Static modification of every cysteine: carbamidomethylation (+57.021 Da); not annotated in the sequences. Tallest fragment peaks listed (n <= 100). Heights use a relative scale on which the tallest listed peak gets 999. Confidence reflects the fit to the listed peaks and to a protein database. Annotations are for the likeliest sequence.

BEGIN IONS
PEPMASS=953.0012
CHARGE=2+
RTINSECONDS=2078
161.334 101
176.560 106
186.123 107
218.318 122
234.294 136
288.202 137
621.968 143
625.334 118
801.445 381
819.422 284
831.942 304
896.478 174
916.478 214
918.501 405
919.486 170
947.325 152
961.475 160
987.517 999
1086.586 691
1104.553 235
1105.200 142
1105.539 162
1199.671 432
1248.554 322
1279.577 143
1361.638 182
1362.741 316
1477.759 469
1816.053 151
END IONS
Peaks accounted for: 288.202: y2 +IR | 801.445: y7 | 916.478: y8 +D | 987.517: y9 +A | 1086.586: y10 +V | 1199.671: y11 +L | 1362.741: y12 +Y | 1477.759: y13 +D | 831.942: y15(2+) +GK | 819.422: b7 | 918.501: b8 +V | 1104.553: b10 +AD | 186.123: internal GK
Interpretation: LEGKDYLVADGDVLEIR
P(correct): 99%
Modifications: none | Molecular formula: C84H137N21O29 | Theoretical neutral mass: 1903.9891 Da | Error: -0.7 ppm | Share of listed intensity explained: 67% | Bond coverage: 9 of 16 | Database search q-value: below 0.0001 | Protein: Ribosome-binding ATPase YchF (ychF, A0A0D8FXZ4) | Observed mass: 1903.988 Da | Residues the ladder does not order: L1-E2, G3-K4, G11-E15, I16-R17

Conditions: The sample under study is from Ferrimicrobium acidiphilum DSM 19497. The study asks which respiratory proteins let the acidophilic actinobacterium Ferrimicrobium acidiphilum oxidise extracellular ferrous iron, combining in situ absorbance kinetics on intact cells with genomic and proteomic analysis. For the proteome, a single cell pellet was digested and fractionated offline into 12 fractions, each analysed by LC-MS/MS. Protein digestion was performed with trypsin. Which instrument and fragmentation? Orbitrap Fusion and HCD.